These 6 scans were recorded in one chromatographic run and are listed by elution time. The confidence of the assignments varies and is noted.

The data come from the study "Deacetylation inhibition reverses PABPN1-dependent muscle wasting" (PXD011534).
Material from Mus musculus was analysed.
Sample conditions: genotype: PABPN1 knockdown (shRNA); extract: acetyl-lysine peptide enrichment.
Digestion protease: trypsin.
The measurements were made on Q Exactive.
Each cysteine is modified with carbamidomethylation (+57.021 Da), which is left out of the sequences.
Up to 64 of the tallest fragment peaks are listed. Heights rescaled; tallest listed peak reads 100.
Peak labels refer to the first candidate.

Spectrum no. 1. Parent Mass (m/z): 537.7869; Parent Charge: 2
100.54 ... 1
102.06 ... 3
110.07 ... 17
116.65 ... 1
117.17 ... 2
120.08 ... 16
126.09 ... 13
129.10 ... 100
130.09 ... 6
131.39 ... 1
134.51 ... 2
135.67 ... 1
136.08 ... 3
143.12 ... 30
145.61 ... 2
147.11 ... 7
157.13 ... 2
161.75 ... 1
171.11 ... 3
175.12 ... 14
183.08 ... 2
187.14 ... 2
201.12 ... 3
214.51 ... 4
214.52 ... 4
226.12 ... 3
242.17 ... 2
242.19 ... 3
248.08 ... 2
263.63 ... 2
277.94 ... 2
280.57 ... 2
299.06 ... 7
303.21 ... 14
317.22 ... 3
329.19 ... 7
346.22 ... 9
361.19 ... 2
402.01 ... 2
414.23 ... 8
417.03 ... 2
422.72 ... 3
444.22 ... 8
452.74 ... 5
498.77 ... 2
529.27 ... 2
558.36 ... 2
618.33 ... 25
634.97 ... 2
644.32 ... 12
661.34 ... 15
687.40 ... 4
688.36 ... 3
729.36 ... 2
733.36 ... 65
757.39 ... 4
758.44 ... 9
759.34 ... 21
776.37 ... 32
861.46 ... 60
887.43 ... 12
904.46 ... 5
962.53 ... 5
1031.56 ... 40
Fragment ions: 102.06 imm E, 143.12 a2, 171.11 b2, 175.12 y1, 329.19 y2-NH3, 346.22 y2, 414.23 b4, 444.22 y6-NH3²⁺, 452.74 y6²⁺, 529.27 precursor-NH3²⁺, 644.32 y4-NH3, 661.34 y4, 729.36 b6, 759.34 y5-NH3, 776.37 y5, 887.43 y6-NH3, 904.46 y6
Candidate: GLKDWEK(carb)R (prob. 90%)
Bonds covered: 5 of 7

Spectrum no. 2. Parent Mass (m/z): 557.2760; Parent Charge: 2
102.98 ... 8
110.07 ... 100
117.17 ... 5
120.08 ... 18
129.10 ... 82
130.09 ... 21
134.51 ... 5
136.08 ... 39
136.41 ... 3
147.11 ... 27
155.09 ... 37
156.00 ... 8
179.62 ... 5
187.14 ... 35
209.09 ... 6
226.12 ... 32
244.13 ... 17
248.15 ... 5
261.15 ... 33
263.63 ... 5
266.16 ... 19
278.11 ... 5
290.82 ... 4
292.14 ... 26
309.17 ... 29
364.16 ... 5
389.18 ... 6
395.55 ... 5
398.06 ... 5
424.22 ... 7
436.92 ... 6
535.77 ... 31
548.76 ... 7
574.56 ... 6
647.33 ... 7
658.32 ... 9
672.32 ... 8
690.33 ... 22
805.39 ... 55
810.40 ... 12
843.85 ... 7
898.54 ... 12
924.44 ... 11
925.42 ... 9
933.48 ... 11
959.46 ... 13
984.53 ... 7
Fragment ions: 110.07 imm H, 120.08 imm F, 129.10 y1-H2O, 130.09 y1-NH3, 136.08 imm Y, 147.11 y1, 244.13 y2-NH3, 261.15 y2, 278.11 int. YN, 424.22 y3, 658.32 y5, 672.32 b5-NH3, 805.39 y6
Candidate: HK(ac)FSFYNK picked at isotope +1 (prob. 90%)
Bonds covered: 5 of 7

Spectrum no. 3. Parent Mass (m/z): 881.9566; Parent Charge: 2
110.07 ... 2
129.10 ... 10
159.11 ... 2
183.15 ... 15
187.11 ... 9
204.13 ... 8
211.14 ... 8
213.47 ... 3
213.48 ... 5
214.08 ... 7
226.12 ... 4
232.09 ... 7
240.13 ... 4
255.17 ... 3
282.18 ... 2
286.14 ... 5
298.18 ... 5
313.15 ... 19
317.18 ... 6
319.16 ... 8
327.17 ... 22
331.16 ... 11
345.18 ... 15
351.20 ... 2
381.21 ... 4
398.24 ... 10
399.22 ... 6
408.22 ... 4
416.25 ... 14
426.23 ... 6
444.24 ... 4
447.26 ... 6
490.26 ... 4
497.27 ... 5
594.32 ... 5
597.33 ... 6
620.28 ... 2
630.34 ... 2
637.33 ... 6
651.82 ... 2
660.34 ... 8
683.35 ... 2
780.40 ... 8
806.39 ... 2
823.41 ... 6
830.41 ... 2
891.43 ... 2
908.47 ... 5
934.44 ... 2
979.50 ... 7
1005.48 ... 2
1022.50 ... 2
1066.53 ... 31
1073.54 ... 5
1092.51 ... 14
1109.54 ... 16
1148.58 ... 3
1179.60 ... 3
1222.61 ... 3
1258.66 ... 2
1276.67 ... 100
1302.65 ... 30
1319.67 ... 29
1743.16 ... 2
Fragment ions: no ion series assigned
Candidate: no confident match

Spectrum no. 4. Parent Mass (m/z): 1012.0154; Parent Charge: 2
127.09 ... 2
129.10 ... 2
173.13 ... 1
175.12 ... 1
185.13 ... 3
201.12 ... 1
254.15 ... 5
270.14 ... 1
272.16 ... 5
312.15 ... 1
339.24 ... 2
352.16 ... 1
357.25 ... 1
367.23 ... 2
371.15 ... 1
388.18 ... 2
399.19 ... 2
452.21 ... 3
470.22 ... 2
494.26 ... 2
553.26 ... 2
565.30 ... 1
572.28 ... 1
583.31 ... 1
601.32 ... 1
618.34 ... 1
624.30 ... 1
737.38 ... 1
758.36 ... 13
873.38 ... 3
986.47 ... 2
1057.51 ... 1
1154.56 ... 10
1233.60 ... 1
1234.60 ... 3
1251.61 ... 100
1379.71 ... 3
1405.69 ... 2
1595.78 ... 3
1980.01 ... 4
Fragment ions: 173.13 int. SL-CO, 175.12 y1, 185.13 b2, 201.12 int. SL, 254.15 b3-H2O, 272.16 b3, 367.23 b4-H2O, 388.18 int. SEK(carb), 494.26 int. PPAID, 572.28 y4, 583.31 b6-H2O, 601.32 b6, 758.36 y5, 873.38 y6, 986.47 y7, 1057.51 y8, 1154.56 y9, 1233.60 y10-H2O, 1234.60 y10-NH3, 1251.61 y10, 1405.69 y11-NH3
Candidate: LASLSEK(carb)PPAIDWAYYR (prob. 90%)
Bonds covered: 11 of 16

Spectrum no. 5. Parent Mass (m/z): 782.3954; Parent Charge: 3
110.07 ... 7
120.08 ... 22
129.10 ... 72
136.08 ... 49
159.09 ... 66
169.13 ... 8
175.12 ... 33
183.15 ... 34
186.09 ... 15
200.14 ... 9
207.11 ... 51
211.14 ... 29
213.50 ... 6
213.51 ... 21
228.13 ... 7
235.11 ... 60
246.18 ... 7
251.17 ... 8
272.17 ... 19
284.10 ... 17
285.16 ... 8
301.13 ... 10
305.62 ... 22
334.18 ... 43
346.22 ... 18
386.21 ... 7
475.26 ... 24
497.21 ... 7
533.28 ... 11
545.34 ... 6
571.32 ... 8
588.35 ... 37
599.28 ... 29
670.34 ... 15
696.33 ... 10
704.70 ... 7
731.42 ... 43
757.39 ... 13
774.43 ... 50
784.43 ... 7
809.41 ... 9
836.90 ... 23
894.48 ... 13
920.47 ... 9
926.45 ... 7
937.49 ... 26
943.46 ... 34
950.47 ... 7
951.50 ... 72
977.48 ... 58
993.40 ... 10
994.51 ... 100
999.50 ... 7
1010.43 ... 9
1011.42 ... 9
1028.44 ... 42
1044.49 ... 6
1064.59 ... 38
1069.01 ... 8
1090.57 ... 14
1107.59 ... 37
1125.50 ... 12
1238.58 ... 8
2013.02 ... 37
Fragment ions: 136.08 imm Y, 159.09 imm W, 175.12 y1, 284.10 b2-NH3, 301.13 b2, 334.18 int. LGY, 545.34 y4, 731.42 y5, 894.48 y6, 951.50 y7, 1064.59 y8
Candidate: WNEPK(ac)DNGSPILGYWLEKR picked at isotope +1 (prob. 85%)
Bonds covered: 7 of 18

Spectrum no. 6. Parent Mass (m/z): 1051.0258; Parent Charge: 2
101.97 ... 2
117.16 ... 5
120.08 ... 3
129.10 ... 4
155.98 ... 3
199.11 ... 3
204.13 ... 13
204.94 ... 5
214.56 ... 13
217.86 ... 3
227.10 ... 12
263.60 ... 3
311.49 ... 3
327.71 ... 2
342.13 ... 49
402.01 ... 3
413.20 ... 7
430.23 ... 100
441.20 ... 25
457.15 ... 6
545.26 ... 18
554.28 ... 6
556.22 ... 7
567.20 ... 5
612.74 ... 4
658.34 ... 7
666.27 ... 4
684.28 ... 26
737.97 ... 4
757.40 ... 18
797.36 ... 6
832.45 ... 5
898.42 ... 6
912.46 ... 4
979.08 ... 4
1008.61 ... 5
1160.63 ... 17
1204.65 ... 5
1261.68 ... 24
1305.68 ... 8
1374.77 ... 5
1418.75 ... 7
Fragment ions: 120.08 imm F, 129.10 y1-H2O, 199.11 int. PE-CO, 204.13 y2, 227.10 int. PE, 342.13 int. DPE, 413.20 y4-NH3, 430.23 y4, 441.20 int. PEDV, 457.15 int. DPED, 545.26 y5, 554.28 int. PEDVI, 567.20 b6-H2O, 658.34 y6, 666.27 b7-H2O, 684.28 b7, 757.40 y7, 797.36 b8, 898.42 b9
Candidate: GADPEDVITGAFK(ac)VLDPEGK picked at isotope +1 (prob. 90%)
Bonds covered: 8 of 19